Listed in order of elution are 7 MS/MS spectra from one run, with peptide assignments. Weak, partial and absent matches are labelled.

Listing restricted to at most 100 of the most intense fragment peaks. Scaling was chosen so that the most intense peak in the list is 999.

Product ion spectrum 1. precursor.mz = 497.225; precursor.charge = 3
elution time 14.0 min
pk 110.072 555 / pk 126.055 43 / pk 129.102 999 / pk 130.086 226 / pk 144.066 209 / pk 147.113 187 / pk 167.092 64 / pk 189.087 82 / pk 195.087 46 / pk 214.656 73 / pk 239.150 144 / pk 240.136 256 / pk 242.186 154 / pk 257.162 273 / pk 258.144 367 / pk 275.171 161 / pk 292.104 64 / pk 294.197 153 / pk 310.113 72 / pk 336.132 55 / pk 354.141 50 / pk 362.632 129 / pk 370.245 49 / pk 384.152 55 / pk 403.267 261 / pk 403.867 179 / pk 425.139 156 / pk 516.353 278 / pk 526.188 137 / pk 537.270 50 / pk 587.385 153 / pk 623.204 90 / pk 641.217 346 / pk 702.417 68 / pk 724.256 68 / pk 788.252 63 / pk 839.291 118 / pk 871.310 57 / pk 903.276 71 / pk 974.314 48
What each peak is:
y1 +K 147.113
y2 +Q 275.171
y3 +K 403.267
y4 +L 516.353
y5 +A 587.385
y5^2+ 294.197
y6 +D 702.417
b3 +DTH 354.141
b5 +GD 526.188
b6 +D 641.217
b7 +M(+15.99) 788.252
b8 +D 903.276
b9 +A 974.314
y1-H2O 129.102
y1-NH3 130.086
y2-H2O 257.162
y2-NH3 258.144
b3-H2O 336.132
b6-H2O 623.204
b7-CH4SO 724.256
a2 189.087
internal HG-CO 167.092
internal HG 195.087
internal LK 242.186
internal HGD 310.113
internal LKQ 370.245
internal HGDD 425.139
immonium H 110.072
Suggested sequence: DTHGDDM(+15.99)DALKQK [high, 99%]

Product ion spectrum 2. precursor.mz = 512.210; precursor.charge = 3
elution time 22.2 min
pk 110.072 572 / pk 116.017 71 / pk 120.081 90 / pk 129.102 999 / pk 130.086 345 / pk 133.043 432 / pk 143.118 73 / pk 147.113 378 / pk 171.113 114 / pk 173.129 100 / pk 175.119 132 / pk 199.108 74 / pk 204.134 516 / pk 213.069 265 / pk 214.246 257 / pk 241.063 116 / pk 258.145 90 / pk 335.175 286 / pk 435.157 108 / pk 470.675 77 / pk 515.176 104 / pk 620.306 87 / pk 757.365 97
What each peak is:
y1 +K 147.113
y2 +G 204.134
y3 +M 335.175
y6 +DAV 620.306
y7 +H 757.365
b8^2+ 515.176
y1-H2O 129.102
y1-NH3 130.086
a1 133.043
internal AV-CO 143.118
internal AV 171.113
immonium H 110.072
Suggested sequence: C(+57.02)PEETC(+57.02)HDAVMGK isolated at M+1 [high, 99%]

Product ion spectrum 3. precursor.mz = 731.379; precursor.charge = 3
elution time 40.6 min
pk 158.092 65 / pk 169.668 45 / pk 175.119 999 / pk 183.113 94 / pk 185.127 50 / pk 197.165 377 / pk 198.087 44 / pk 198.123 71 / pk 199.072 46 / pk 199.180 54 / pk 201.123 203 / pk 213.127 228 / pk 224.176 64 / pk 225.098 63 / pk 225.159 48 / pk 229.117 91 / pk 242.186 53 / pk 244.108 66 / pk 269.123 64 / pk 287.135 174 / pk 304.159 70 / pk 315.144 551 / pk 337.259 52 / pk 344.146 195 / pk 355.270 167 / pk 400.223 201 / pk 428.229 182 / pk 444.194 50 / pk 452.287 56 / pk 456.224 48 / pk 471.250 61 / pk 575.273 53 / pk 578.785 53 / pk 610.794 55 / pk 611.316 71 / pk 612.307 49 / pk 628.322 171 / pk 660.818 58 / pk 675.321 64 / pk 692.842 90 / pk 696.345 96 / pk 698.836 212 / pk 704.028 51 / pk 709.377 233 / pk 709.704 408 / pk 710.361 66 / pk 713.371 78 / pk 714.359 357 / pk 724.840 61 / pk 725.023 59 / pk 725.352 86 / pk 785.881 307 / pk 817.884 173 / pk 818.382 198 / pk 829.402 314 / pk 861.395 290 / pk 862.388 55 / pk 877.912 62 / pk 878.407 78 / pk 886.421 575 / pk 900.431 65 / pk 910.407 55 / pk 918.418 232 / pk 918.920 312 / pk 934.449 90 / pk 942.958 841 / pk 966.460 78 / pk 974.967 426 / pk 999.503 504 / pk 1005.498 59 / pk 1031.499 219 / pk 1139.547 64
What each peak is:
y1 +R 175.119
y5 675.321
y9^2+ 575.273
y10^2+ +A 610.794
y12^2+ +EV 724.840
y13^2+ +W 817.884
y14^2+ +S 861.395
y15^2+ +N 918.418
y16^2+ +L 974.967
y17^2+ +L 1031.499
b2 +KL 242.186
b3 +L 355.270
y1-NH3 158.092
y10-CH4SO^2+ 578.785
y12-CH4SO^2+ 692.842
y13-CH4SO^2+ 785.881
y14-CH4SO^2+ 829.402
y15-CH4SO^2+ 886.421
y16-CH4SO^2+ 942.958
y16-NH3^2+ 966.460
y17-CH4SO^2+ 999.503
b2-H2O 224.176
b2-NH3 225.159
b3-H2O 337.259
b4-NH3 452.287
precursor-NH3^3+ 725.023
precursor-NH3^3+ M+1 725.352
y13^2+ M+1 818.382
y15^2+ M+1 918.920
Suggested sequence: KLLNSWEVAGTC(+57.02)RPQM(+15.99)QR isolated at M+2 [fairly high, 85%] or something unlisted [very low, 15%]

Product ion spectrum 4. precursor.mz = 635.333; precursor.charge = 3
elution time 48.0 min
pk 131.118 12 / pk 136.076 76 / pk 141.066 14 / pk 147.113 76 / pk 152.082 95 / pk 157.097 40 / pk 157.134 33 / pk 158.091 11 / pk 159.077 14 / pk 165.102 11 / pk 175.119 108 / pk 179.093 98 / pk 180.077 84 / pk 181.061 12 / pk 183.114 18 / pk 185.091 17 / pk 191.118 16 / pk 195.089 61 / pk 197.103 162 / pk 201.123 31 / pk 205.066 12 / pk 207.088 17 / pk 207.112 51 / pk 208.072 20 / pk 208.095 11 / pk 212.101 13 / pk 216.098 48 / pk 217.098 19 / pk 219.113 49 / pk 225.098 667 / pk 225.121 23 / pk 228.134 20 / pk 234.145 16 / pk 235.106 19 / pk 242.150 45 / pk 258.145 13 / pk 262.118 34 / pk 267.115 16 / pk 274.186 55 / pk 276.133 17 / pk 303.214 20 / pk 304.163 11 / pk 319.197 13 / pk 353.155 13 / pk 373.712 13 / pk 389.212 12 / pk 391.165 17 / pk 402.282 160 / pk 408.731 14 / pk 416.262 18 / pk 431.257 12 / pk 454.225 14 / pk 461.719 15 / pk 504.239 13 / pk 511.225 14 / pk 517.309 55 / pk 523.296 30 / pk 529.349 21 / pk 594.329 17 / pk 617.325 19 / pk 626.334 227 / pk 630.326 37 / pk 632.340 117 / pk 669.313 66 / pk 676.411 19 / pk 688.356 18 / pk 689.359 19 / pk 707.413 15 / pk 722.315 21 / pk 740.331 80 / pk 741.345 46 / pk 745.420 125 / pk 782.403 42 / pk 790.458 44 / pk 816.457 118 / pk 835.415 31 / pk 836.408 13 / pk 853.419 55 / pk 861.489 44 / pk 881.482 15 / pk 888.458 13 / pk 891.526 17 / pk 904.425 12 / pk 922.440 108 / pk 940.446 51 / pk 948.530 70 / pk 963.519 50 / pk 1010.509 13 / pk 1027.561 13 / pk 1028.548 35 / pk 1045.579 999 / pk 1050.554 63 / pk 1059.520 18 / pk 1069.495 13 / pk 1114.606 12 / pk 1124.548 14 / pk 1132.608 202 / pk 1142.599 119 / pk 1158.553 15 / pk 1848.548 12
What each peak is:
y1 +K 147.113
y2 +R 303.214
y3 +V 402.282
y4 +D 517.309
y5 +D 632.340
y6 +L 745.420
y7 +A 816.457
y7^2+ 408.731
y8 +F 963.519
y9 +S 1050.554
b2 +SQ 216.098
b5 +TGH 511.225
b8 +GTA 740.331
b9 +I 853.419
b10 +S 940.446
b12 +FA 1158.553
y13-NH3^2+ 688.356
b8-H2O 722.315
b9-H2O 835.415
b10-H2O 922.440
b10-H2O^2+ 461.719
b11-H2O 1069.495
internal TGHG 353.155
Suggested sequence: SQTGHGTAISFALDDVRK isolated at M+1 [fairly high, 90%]

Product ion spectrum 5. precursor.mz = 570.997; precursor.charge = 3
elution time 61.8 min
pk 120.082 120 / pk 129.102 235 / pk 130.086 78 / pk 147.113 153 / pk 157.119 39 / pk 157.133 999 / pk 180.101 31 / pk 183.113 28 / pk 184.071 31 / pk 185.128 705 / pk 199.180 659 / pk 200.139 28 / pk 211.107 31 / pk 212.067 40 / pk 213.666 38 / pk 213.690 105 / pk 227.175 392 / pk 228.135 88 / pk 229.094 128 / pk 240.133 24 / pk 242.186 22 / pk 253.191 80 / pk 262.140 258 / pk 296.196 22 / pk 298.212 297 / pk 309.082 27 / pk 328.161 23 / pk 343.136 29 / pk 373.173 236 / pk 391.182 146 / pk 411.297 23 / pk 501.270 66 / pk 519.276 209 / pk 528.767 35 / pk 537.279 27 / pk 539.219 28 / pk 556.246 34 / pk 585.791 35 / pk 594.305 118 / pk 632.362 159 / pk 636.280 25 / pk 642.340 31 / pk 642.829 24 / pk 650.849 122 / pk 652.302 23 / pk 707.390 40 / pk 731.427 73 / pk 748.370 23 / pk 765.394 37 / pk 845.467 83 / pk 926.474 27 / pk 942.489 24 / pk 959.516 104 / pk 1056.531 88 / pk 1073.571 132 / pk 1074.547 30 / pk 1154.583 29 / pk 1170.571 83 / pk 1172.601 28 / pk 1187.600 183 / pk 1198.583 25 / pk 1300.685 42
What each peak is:
y1 +K 147.113
y2 +D 262.140
y3 +E 391.182
y4 +K 519.276
y5 +L 632.362
y6 +V 731.427
y7 +N 845.467
y8 +N 959.516
y9^2+ +N 537.279
y10 +N 1187.600
y10^2+ 594.305
y11 +L 1300.685
y11^2+ 650.849
y12^2+ +L 707.390
b2 +AL 185.128
b3 +L 298.212
b4 +L 411.297
y1-H2O 129.102
y1-NH3 130.086
y3-H2O 373.173
y4-H2O 501.270
y8-NH3 942.489
y9-NH3 1056.531
y9-NH3^2+ 528.767
y10-NH3 1170.571
y10-NH3^2+ 585.791
y11-NH3^2+ 642.340
a2 157.133
internal LL-CO 199.180
internal LN-CO 200.139
internal LL 227.175
internal LN 228.135
internal NN 229.094
internal LK 242.186
internal NNV 328.161
internal NNN 343.136
Suggested sequence: ALLLLNNNNVLKEDK [medium, 75%] or something unlisted [very low, 25%]

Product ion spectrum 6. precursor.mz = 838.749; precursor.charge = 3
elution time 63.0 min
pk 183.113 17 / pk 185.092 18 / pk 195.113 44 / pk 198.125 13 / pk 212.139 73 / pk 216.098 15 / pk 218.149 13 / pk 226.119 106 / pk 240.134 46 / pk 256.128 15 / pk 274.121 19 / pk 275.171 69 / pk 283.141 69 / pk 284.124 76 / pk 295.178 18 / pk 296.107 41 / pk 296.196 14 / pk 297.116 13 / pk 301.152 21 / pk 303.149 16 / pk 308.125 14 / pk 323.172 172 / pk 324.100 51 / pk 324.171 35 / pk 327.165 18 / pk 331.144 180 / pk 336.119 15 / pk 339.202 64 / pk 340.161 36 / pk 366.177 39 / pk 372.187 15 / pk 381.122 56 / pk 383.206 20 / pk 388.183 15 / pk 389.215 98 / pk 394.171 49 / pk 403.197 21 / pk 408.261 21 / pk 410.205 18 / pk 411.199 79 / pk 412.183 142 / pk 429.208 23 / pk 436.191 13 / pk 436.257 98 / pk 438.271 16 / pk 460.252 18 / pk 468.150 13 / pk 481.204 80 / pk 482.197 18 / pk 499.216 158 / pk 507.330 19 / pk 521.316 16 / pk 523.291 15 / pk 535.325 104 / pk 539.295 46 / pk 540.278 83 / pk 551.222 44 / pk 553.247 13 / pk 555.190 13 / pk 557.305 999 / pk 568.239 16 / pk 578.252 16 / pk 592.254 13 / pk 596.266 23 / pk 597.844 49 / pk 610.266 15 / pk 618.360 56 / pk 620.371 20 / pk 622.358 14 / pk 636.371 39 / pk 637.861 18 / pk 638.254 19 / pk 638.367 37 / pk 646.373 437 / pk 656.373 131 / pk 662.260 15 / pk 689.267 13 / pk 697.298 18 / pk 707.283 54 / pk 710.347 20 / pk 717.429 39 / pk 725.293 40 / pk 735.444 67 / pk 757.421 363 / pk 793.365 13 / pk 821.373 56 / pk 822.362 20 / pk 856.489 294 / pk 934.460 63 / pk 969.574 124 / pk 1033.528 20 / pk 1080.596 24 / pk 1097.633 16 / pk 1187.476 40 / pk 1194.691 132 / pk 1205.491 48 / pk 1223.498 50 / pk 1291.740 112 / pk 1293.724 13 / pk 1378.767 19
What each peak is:
y2 +AK 218.149
y3 +G 275.171
y4 +N 389.215
y4^2+ 195.113
y5 +A 460.252
y6 +P 557.305
y7 +V 656.373
y8 +T 757.421
y9 +V 856.489
y10 +L 969.574
y11 +Q 1097.633
y12 +P 1194.691
y12^2+ 597.844
y13 +P 1291.740
y13^2+ 646.373
y14 +S 1378.767
b3 +GLC(+57.02) 331.144
b6 +YGS 638.254
b7 +S 725.293
b12 1223.498
y4-NH3 372.187
y6-NH3 540.278
y11-NH3 1080.596
y13-NH3^2+ 637.861
b7-H2O 707.283
b12-H2O 1205.491
a3 303.149
a6 610.266
a7 697.298
internal SP 185.092
internal PQ-CO 198.125
internal QS 216.098
internal PQ 226.119
internal LC(+57.02) 274.121
internal PAN 283.141
internal PGE 284.124
internal C(+57.02)Y-CO 296.107
internal YGS 308.125
internal PPQ 323.172
internal C(+57.02)Y 324.100
internal PQL 339.202
internal PANG 340.161
internal C(+57.02)YG 381.122
internal QSPP 410.205
internal PANGA 411.199
internal PGEQ 412.183
internal PPQL 436.257
internal PQLV 438.271
internal PGEQS 499.216
internal PPQLV 535.325
internal PGEQSP 596.266
internal PPQLVT 636.371
Suggested sequence: GLC(+57.02)YGSSPGEQSPPQLVTVPANGAK [medium, 75%] or something unlisted [very low, 25%]

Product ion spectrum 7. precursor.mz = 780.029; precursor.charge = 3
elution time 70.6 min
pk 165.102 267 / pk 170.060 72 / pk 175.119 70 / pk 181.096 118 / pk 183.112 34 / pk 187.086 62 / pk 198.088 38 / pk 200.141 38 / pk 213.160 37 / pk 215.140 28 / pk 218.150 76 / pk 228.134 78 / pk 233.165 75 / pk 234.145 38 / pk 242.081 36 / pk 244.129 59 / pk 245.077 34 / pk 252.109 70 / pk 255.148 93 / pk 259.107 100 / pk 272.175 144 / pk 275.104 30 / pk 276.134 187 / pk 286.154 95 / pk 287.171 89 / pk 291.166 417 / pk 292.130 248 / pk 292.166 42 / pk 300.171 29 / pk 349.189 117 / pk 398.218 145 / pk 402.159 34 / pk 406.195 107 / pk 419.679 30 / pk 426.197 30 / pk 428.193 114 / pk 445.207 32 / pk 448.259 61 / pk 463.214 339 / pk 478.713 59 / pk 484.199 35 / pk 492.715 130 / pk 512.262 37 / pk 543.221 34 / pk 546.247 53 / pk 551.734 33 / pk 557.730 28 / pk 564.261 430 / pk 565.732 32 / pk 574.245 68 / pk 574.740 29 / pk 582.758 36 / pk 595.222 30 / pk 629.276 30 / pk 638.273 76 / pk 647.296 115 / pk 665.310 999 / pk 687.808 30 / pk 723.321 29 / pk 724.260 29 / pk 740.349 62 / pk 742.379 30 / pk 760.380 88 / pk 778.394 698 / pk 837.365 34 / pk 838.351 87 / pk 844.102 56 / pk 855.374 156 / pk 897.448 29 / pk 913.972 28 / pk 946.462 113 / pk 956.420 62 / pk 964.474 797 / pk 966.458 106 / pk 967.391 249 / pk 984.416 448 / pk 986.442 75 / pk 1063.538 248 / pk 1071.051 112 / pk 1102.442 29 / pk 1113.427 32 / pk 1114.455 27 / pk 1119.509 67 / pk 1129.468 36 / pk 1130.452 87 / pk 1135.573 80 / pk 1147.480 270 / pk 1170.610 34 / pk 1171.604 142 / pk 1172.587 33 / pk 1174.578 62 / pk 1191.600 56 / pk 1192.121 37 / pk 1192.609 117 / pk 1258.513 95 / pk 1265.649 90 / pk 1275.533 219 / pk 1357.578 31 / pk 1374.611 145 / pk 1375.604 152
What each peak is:
y2 +SK 234.145
y3 +G 291.166
y4 +D 406.195
y5 +G 463.214
y6 +T 564.261
y7 +T 665.310
y8 +L 778.394
y9 +W 964.474
y10 +V 1063.538
y11 +Q 1191.600
b3 +FLH 398.218
b4 +N 512.262
b6 +NN 740.349
b7 +D 855.374
b7^2+ 428.193
b8 +E 984.416
b8^2+ 492.715
b9 +Y 1147.480
b9^2+ 574.245
b10 +Q 1275.533
b10^2+ 638.273
b11 +V 1374.611
b11^2+ 687.808
y5-H2O 445.207
y6-H2O 546.247
y7-H2O 647.296
y8-H2O 760.380
y9-H2O 946.462
y11-NH3 1174.578
b6-NH3 723.321
b7-H2O 837.365
b7-NH3 838.351
b7-NH3^2+ 419.679
b8-NH3 967.391
b8-NH3^2+ 484.199
b9-H2O 1129.468
b9-NH3 1130.452
b9-NH3^2+ 565.732
b10-NH3 1258.513
b11-NH3 1357.578
a2 233.165
a8 956.420
internal QV-CO 200.141
internal LT 215.140
internal QV 228.134
internal DE 245.077
internal HN 252.109
internal WL-CO 272.175
internal VW 286.154
internal YQ 292.130
internal WL 300.171
b11 M+1 1375.604
Suggested sequence: FLHNNNDEYQVWLTTGDGSK [high, 99%]

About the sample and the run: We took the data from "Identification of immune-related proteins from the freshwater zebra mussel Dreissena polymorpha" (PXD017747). Sample from Dreissena polymorpha. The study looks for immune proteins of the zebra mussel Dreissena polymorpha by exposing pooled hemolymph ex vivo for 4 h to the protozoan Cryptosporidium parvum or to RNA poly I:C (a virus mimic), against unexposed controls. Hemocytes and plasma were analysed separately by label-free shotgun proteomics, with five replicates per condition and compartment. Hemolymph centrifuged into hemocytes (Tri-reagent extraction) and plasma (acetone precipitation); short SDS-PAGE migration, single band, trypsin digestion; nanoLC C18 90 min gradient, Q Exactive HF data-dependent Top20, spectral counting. The proteins underwent trypsin digestion. The peptides were measured on Q Exactive HF.